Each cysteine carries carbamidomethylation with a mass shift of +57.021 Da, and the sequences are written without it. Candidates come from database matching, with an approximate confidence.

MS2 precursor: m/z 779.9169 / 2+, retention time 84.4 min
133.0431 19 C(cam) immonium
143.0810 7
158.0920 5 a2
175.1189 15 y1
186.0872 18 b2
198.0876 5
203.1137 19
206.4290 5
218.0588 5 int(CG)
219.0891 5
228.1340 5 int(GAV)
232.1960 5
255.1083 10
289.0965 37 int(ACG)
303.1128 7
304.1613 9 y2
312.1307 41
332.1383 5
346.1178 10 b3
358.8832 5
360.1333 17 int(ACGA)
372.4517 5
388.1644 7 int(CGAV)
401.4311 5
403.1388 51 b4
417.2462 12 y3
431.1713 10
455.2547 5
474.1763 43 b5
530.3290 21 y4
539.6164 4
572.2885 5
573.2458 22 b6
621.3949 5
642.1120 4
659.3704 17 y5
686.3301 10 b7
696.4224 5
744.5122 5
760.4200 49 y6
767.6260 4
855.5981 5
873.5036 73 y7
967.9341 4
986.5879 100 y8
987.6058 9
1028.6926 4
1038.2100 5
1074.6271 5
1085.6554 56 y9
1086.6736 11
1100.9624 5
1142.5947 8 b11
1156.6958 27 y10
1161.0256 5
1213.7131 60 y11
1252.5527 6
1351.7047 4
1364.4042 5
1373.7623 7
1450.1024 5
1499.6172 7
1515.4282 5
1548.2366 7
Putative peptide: [+43.0058]-AACGAVLLTELLER
Reliability: almost certain, 99%
Lower-ranked matches: none
Error: +0.5 ppm
Explained intensity: 72%
Backbone bonds with an ion: 12 of 13
Source protein: Solute carrier family 15 member 4 (SLC15A4, Q8N697)
Position in protein: 35-48
Taxon: Homo sapiens
Order not shown by the fragments: A1-A2

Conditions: The sample was obtained from Homo sapiens. The sample: clinical group: histologically normal; time: adult; material: monocytes; extract: basic reversed-phase peptide fractionation; method: basic reversed-phase fractionation, LTQ Orbitrap Elite; fraction: 20. Proteolysis: trypsin. Fragmentation type: HCD.